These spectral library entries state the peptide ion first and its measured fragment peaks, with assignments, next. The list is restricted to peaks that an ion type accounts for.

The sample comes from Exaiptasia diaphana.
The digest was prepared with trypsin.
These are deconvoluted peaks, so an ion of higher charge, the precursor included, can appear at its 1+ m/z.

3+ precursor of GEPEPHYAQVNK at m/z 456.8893
#1 110.072,64 (H immonium)
#2 129.103,87 (y1-H2O)
#3 130.087,21 (y1-NH3)
#4 136.076,53 (Y immonium)
#5 147.113,38 (y1)
#6 159.077,100 (a2)
#7 187.072,27 (b2)
#8 261.156,17 (y2)
#9 360.225,6 (y3)
#10 363.167,9 (YAQ internal)
#11 430.225,17 (y7 2+)
#12 461.217,11 (PEPH internal)
#13 559.321,21 (y5)
#14 722.383,52 (y6)
#15 956.496,49 (y8)
How sure: very strong

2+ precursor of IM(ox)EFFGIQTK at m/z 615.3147
#1 120.081,100 (F immonium)
#2 129.102,90 (y1-H2O)
#3 130.086,23 (y1-NH3)
#4 197.128,23 (b2-CH4SO)
#5 248.161,22 (y2)
#6 261.126,13 (b2)
#7 299.170,38 (GIQ internal)
#8 359.193,15 (y3-NH3)
#9 376.219,30 (y3)
#10 546.327,56 (y5)
#11 693.389,54 (y6)
#12 969.508,15 (y8)
How sure: very strong

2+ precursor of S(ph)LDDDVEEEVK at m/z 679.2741
#1 129.102,14 (y1-H2O)
#2 140.011,4 (a1)
#3 147.113,18 (y1)
#4 183.112,20 (b2-H3PO4)
#5 246.181,23 (y2)
#6 253.095,15 (a2)
#7 298.140,47 (b3-H3PO4)
#8 413.165,20 (b4-H3PO4)
#9 504.266,10 (y4)
#10 528.194,33 (b5-H3PO4)
#11 616.282,8 (y5-NH3)
#12 633.309,56 (y5)
#13 732.376,31 (y6)
#14 847.407,42 (y7)
#15 962.432,68 (y8)
#16 1077.458,100 (y9)
How sure: very strong

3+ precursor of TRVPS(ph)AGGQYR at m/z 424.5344
#1 175.119,8 (y1)
#2 233.624,4 (y3 2+)
#3 241.130,4 (b2-NH3)
#4 258.156,14 (b2)
#5 262.136,4 (y4 2+)
#6 338.182,24 (y2)
#7 357.225,23 (b3)
#8 449.215,6 (y3-NH3)
#9 466.241,8 (y3)
#10 523.261,24 (y4)
#11 523.301,5 (b5-H3PO4)
#12 563.259,6 (y5-NH3)
#13 580.283,100 (y5)
#14 651.362,4 (b7-H3PO4)
#15 708.378,8 (b8-H3PO4)
How sure: very strong